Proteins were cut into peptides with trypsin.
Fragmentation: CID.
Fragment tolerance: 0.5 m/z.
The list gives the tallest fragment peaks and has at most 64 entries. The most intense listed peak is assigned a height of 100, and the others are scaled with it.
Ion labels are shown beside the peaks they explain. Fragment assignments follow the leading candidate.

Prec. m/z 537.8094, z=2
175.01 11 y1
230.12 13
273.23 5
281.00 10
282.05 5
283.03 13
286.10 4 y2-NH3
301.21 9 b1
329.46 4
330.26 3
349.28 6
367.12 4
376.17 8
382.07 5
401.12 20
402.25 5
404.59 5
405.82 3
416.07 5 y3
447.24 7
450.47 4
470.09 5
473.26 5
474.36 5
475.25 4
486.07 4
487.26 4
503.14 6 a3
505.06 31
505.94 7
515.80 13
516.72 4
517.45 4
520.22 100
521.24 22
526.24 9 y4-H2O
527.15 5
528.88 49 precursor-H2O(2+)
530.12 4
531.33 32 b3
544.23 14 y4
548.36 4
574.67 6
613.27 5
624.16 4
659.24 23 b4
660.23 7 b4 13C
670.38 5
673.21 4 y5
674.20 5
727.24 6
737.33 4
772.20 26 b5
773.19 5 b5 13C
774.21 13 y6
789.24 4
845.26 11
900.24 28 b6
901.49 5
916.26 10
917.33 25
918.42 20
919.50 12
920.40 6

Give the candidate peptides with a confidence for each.
(+229.16)-ATEQLQR - 99%